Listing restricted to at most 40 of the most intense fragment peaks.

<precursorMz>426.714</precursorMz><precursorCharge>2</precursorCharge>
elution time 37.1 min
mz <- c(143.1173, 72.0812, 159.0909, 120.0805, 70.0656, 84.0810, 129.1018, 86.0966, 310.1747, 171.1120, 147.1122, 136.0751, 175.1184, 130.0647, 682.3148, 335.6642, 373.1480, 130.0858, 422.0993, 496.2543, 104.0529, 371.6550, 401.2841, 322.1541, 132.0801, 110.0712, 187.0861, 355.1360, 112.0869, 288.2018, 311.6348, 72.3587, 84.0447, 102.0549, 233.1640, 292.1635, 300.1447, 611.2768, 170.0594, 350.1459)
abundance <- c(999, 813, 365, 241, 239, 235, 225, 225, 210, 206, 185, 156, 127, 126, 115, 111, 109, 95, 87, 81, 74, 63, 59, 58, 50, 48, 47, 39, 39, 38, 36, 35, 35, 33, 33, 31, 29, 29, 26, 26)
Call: AVADWYK
Assignment confidence: 99%
Modified residues: none
Backbone bonds with an ion: 5 of 6
Organism: Nitrospira moscoviensis
Observed mass: 851.413 Da
Residues whose order the peaks leave open: A1-V2
Fragment assignments: imm(V) 72.0812 | imm(K-NH3) 84.0810 | y(1)-H2O 129.1018 | y(1)-NH3 130.0858 | imm(Y) 136.0751 | a(2) 143.1173 | y(1) 147.1122 | imm(W) 159.0909 | b(2) 171.1120 | y(2)-H2O 292.1635 | y(2) 310.1747 | WY-CO internal 322.1541 | WY internal 350.1459 | ADW internal 373.1480 | y(3) 496.2543 | y(4) 611.2768 | y(5) 682.3148

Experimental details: The sample originates from Nitrospira moscoviensis. Experimental condition: run type: fraction series; strain: M-1; genome: NZ_CP011801.1; material: cells; medium: NOB mineral salts medium with nitrite; setting: membrane bioreactor, steady state; extract: soluble protein fraction, high pH reversed-phase fractionated; fraction: high pH fraction 3. Proteolytic enzyme: trypsin. The experiment used Q Exactive as its mass spectrometer.